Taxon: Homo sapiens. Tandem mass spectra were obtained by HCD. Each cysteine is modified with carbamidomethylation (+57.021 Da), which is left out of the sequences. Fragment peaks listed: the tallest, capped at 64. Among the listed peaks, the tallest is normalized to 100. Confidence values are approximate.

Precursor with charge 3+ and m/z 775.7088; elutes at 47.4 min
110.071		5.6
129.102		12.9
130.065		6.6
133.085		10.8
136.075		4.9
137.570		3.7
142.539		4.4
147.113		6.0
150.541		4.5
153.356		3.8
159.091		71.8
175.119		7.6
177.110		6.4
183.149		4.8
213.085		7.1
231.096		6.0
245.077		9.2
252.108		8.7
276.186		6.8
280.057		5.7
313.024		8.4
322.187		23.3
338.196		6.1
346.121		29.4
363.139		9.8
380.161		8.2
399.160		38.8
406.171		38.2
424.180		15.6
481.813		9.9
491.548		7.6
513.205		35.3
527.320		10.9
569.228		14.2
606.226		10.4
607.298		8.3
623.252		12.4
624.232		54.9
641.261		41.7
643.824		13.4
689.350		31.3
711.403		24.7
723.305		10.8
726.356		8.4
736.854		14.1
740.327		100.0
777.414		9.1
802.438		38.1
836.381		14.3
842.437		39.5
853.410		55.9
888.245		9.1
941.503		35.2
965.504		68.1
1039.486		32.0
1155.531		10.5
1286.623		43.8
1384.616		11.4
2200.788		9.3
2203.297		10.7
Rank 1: KPLSTPSMVTEDWLVQNHQD
How sure: confident
Modified residues: none; Elemental formula: C101H157N27O34S; Monoisotopic mass: 2324.1107 Da; Matched intensity: 62%; Protein's organism: Homo sapiens; Neutral mass: 2324.105 Da; Residues whose order the peaks leave open: K1-T5, P6-S7, T10-D12, H18-D20
Fragment annotation:
399.160: y(3)
513.205: y(4)
641.261: y(5)
740.327: y(6)
853.410: y(7)
1039.486: y(8)
1384.616: y(11)
527.320: b(5)
711.403: b(7)
842.437: b(8)
941.503: b(9)
1286.623: b(12)
643.824: b(12) 2+
736.854: b(13) 2+
245.077: y(2)-NH3
623.252: y(5)-H2O
624.232: y(5)-NH3
723.305: y(6)-NH3
836.381: y(7)-NH3
213.085: internal TE-H2O
231.096: internal TE
252.108: internal NH
346.121: internal TED
110.071: H immonium
159.091: W immonium